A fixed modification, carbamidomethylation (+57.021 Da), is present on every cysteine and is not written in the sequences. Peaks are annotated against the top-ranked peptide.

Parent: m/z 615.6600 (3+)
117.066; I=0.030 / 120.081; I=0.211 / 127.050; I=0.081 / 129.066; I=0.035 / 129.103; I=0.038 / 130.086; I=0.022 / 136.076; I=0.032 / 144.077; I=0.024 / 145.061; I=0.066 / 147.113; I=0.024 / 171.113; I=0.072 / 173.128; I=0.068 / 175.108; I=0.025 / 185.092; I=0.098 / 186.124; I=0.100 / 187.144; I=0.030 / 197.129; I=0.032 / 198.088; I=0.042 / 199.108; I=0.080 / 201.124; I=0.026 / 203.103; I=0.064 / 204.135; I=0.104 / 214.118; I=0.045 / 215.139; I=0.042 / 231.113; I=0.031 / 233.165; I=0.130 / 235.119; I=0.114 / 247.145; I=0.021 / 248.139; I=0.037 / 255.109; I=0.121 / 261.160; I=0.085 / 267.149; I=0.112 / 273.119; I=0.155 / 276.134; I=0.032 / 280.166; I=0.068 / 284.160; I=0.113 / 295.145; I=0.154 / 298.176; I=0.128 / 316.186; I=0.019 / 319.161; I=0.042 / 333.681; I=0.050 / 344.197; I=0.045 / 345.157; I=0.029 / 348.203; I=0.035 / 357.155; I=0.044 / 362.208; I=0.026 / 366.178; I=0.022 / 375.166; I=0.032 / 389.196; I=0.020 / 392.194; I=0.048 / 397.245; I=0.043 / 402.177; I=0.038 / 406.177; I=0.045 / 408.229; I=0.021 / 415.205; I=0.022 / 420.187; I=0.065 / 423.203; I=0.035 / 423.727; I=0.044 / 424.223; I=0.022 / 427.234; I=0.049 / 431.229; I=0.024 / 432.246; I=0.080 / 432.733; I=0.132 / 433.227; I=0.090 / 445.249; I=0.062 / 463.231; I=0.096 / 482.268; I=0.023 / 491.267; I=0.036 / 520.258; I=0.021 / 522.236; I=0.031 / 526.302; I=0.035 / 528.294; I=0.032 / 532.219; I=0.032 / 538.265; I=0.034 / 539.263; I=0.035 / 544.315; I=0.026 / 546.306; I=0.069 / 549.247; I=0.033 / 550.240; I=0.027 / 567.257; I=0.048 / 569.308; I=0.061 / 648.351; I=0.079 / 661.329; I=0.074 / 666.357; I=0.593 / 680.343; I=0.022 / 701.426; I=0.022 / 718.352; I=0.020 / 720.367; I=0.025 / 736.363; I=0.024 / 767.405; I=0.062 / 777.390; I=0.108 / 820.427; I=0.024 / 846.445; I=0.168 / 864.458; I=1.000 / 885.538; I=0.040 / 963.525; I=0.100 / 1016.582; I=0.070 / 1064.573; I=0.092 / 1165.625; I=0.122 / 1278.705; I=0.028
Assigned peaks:
117.066	a2
120.081	imm F
127.050	b2-H2O
129.103	y1-H2O
130.086	y1-NH3
145.061	b2
147.113	y1
171.113	int. PT-CO
173.128	int. TV-CO
175.108	int. TT-CO
185.092	int. TT-H2O
186.124	y2-H2O
187.144	int. IT-CO
197.129	int. VP
199.108	int. PT
201.124	int. TV
203.103	int. TT
204.135	y2
215.139	int. IT
233.165	int. FI-CO
235.119	int. PH
248.139	int. QF-CO
255.109	b3-H2O
261.160	int. FI
267.149	int. FF-CO
273.119	b3
276.134	int. QF
280.166	int. TVP-H2O
295.145	int. FF
298.176	int. TVP
316.186	int. ITT
319.161	y3
333.681	y6++
344.197	int. FIT-H2O
348.203	int. PHL
362.208	int. FIT
366.178	int. HLD
392.194	a4
402.177	b4-H2O
408.229	int. FFI
420.187	b4
423.203	int. QFF
423.727	y8-H2O++
424.223	y8-NH3++
432.246	y4
432.733	y8++
463.231	int. PHLD
482.268	y9++
539.263	a5
546.306	int. PTPHL
549.247	b5-H2O
567.257	b5
569.308	y5
648.351	y6-H2O
661.329	int. PTPHLD
666.357	y6
680.343	b6
767.405	y7
846.445	y8-H2O
864.458	y8
963.525	y9
1064.573	y10
1165.625	y11
1278.705	y12
Call: GSQFFITTVPTPHLDGK (99%)
Mods: none
Chemical formula: C85H129N21O25
Organism: Homo sapiens
Precursor neutral mass: 1843.958 Da
Order not fixed by the main ion series: G1-S2

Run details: Material from Homo sapiens was analysed. Spectra were acquired by HCD fragmentation.